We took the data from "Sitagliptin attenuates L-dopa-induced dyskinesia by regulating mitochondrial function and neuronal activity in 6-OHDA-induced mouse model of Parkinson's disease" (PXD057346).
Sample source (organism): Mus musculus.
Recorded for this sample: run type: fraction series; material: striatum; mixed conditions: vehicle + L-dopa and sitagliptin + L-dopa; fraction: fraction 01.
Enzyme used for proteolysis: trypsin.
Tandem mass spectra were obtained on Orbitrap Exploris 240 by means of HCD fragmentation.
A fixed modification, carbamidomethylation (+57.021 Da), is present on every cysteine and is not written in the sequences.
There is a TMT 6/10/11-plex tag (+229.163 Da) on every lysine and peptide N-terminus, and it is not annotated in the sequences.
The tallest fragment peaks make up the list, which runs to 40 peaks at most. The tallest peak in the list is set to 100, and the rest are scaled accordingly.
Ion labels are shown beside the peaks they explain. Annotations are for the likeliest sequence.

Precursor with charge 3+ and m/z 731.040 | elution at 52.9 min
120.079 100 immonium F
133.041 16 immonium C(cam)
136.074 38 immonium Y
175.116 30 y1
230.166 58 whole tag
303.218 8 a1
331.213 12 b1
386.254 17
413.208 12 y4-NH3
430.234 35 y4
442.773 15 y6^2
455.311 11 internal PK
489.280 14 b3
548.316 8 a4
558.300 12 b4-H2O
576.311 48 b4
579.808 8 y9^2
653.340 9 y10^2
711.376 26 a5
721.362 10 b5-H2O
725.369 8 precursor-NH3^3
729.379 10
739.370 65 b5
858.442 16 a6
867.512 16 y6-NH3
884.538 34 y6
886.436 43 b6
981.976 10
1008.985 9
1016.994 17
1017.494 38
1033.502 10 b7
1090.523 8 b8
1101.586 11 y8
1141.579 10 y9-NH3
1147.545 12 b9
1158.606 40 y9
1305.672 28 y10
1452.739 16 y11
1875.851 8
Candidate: TGTSYFFGGCPKPASR
Probability: 0.99
Elemental formula: C93[13C]8H153N23[15N]2O27S
Theoretical neutral mass: 2190.1298 Da
Bonds covered: 11 of 15
Source protein: Contactin-associated protein 1 (Cntnap1, O54991)
Organism: Mus musculus
Neutral mass: 2190.098 Da
Order taken from the database: G2-T3, P11-K12, P13-S15